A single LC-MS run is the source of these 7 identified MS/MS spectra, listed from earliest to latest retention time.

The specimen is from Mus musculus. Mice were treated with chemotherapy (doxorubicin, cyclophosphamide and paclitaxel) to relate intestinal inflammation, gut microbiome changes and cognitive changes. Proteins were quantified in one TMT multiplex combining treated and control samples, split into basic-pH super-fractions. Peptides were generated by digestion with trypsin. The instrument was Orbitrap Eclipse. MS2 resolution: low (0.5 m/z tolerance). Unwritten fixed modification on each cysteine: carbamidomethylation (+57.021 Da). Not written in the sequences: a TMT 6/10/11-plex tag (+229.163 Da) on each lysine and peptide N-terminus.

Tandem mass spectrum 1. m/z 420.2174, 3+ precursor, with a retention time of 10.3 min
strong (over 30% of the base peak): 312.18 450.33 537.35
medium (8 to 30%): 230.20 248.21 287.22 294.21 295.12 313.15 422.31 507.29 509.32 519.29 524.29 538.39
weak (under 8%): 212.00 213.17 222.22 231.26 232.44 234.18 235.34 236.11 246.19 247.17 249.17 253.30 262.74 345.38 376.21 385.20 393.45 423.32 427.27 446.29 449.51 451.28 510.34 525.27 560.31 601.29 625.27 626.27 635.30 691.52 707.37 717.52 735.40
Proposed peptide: GYSPTPDHR (firm, 99%)
Molecular formula: C52[13C]4H84N15[15N]O17; Error: -0.1 ppm; Matched intensity: 78%; Bonds covered: 7 of 8
Annotated peaks: y2 = 312.18 | b3 = 537.35 | b2 = 450.33 | a3 = 509.32 | y4 = 524.29 | b3-H2O = 519.29 | a2 = 422.31 | b1 = 287.22 | b3 isotope = 538.39 | y2-NH3 = 295.12 | y4-NH3 = 507.29 | y2-H2O = 294.21 | y4++ = 262.74 | b2 isotope = 451.28 | y3 = 427.27 | y4 isotope = 525.27 | y5 = 625.27 | b5 = 735.40

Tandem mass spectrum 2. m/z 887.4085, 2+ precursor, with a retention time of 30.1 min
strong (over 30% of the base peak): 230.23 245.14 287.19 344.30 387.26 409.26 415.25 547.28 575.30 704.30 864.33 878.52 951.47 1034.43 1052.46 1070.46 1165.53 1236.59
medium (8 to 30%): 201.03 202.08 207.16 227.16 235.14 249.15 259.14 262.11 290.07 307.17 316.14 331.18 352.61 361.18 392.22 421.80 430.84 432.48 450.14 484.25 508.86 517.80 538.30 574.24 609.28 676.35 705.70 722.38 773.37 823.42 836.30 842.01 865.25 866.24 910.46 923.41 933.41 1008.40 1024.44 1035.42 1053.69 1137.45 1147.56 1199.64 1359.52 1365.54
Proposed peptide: GGACECSTLAEFSR (firm, 99%)
Molecular formula: C69[13C]4H117N20[15N]O26S2; Error: -0.0 ppm; Matched intensity: 72%; Bonds covered: 12 of 13
Annotated peaks: b5 = 704.30 | y3 = 409.26 | b8 = 1052.46 | b3 = 415.25 | b4 = 575.30 | a3 = 387.26 | y9 = 1070.46 | b2 = 344.30 | y2-NH3 = 245.14 | b8-H2O = 1034.43 | b6 = 864.33 | b9 = 1165.53 | b7 = 951.47 | b1 = 287.19 | parent-H2O++ = 878.52 | b10 = 1236.59 | a4 = 547.28 | a1 = 259.14 | y3-NH3 = 392.22 | a5 = 676.35 | b11 = 1365.54 | a8 = 1024.44 | y5 = 609.28 | y6 = 722.38 | a6 = 836.30 | y8 = 910.46 | y2 = 262.11 | y11 = 1359.52 | a7 = 923.41 | y7 = 823.42 | a2 = 316.14 | y10 = 1199.64 | b7-H2O = 933.41 | b6 isotope = 865.25 | y4 = 538.30 | b9-H2O = 1147.56 | b8-H2O isotope = 1035.42

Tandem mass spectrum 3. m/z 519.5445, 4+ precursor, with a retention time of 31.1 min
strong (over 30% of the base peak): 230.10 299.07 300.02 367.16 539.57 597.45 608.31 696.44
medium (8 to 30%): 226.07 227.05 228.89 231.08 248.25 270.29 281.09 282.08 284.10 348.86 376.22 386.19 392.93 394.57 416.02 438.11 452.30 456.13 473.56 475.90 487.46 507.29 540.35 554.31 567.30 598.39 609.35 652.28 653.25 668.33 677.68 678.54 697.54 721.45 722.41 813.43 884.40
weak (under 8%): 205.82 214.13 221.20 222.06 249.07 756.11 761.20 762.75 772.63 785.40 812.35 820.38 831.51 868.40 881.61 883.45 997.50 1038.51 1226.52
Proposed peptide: HAEEWDKITMK (firm, 99%)
Molecular formula: C85[13C]12H154N19[15N]3O25S; Error: -0.0 ppm; Matched intensity: 38%; Bonds covered: 10 of 10
Annotated peaks: y3 = 608.31 | b4 = 696.44 | y6++ = 597.45 | b1 = 367.16 | y5++ = 539.57 | y2 = 507.29 | y1 = 376.22 | b2 = 438.11 | b3 = 567.30 | b7++ = 677.68 | b3++ = 284.10 | b7+++ = 452.30 | b4 isotope = 697.54 | a4 = 668.33 | y4 = 721.45 | y3 isotope = 609.35 | b4++ = 348.86 | b6 = 997.50 | b9++ = 785.40

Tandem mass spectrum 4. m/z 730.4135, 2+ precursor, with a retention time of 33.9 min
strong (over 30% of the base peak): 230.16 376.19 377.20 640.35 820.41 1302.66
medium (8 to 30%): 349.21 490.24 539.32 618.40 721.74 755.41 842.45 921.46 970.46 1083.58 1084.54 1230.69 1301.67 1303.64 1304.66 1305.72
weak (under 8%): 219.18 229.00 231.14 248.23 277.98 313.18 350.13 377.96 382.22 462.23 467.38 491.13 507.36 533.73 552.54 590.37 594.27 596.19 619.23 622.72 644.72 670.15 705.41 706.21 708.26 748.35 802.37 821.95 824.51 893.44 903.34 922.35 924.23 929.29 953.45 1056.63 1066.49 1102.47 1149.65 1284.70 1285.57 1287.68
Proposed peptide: FLQSDTYK (firm, 99%)
Molecular formula: C62[13C]8H108N12[15N]2O19; Error: +0.0 ppm; Matched intensity: 54%; Bonds covered: 7 of 7
Annotated peaks: b1 = 377.20 | y3 = 640.35 | b5 = 820.41 | y1 = 376.19 | a1 = 349.21 | b2 = 490.24 | y5 = 842.45 | b3 = 618.40 | y6 = 970.46 | y7 = 1083.58 | y2 = 539.32 | b6 = 921.46 | y4 = 755.41 | b7 = 1084.54 | b2 isotope = 491.13 | a2 = 462.23 | a3 = 590.37 | a6 = 893.44 | y6-NH3 = 953.45 | b4 = 705.41 | b5-H2O = 802.37 | y5-H2O = 824.51 | b3 isotope = 619.23 | b6 isotope = 922.35 | b6-H2O = 903.34

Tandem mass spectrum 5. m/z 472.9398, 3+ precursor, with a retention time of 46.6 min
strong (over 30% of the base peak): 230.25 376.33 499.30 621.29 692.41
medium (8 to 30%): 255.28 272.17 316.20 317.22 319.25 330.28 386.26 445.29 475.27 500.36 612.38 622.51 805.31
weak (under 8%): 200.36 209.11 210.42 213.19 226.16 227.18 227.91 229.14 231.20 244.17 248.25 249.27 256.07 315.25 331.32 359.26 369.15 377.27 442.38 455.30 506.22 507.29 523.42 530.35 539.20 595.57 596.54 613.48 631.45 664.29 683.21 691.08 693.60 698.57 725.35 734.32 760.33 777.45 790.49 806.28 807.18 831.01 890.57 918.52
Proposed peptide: EFDALLINPR (firm, 99%)
Molecular formula: C62[13C]4H106N15[15N]O18; Error: +0.0 ppm; Matched intensity: 38%; Bonds covered: 8 of 9
Annotated peaks: b3 = 621.29 | b4 = 692.41 | y4 = 499.30 | y5 = 612.38 | b5 = 805.31 | y3 = 386.26 | y2 = 272.17 | y4 isotope = 500.36 | b1 = 359.26 | y3-NH3 = 369.15 | b2 = 506.22 | b5 isotope = 806.28 | b4 isotope = 693.60 | y5 isotope = 613.48 | b6 = 918.52

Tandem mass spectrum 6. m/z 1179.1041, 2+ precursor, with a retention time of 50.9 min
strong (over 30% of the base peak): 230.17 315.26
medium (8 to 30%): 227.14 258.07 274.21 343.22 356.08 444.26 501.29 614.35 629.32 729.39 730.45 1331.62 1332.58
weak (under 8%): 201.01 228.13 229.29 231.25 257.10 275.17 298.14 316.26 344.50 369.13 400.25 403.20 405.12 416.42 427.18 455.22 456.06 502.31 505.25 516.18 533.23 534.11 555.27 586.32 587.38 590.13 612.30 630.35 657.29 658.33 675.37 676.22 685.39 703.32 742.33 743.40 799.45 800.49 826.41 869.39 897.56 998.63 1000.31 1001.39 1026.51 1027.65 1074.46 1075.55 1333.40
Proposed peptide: ITGLDPAEPCFQGLPEEVR (firm, 99%)
Molecular formula: C101[13C]4H166N25[15N]O33S; Error: +0.0 ppm; Matched intensity: 45%; Bonds covered: 14 of 18
Annotated peaks: a1 = 315.26 | b5 = 729.39 | b1 = 343.22 | y2 = 274.21 | b3 = 501.29 | b5 isotope = 730.45 | b2 = 444.26 | y5 = 629.32 | y11 = 1331.62 | b4 = 614.35 | y5 isotope = 630.35 | b3 isotope = 502.31 | y5-NH3 = 612.30 | a4 = 586.32 | y7 = 799.45 | y3 = 403.20 | y2-NH3 = 257.10 | a2 = 416.42 | b8 = 1026.51 | b6 = 826.41 | b7 = 897.56 | a8 = 998.63 | y9 = 1074.46 | y6 = 742.33

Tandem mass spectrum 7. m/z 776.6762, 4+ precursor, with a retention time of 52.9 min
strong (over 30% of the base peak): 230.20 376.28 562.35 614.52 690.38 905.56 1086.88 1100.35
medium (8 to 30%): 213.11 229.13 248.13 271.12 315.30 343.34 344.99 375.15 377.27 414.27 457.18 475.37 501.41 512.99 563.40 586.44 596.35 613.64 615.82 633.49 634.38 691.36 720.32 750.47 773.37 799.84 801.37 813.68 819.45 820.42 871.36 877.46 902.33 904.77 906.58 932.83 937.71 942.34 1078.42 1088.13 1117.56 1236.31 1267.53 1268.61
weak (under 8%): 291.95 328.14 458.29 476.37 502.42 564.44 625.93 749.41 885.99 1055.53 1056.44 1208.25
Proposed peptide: LASLYQPDLASRPWTQDIEGASVK (firm, 99%)
Molecular formula: C134[13C]8H225N33[15N]2O42; Error: +0.0 ppm; Matched intensity: 61%; Bonds covered: 16 of 23
Annotated peaks: b4 = 614.52 | b17++ = 1086.88 | y1 = 376.28 | y5 = 690.38 | y3 = 562.35 | y18++ = 1100.35 | b6 = 905.56 | y2 = 475.37 | b3 = 501.41 | y5 isotope = 691.36 | y1 isotope = 377.27 | b6 isotope = 906.58 | y14++ = 902.33 | a4 = 586.44 | b1 = 343.34 | y6 = 819.45 | y3 isotope = 563.40 | b20++ = 1236.31 | b12++ = 773.37 | a1 = 315.30 | y15++ = 937.71 | b2 = 414.27 | b8 = 1117.56 | y4 = 633.49 | a5 = 749.41 | y2 isotope = 476.37 | b3 isotope = 502.42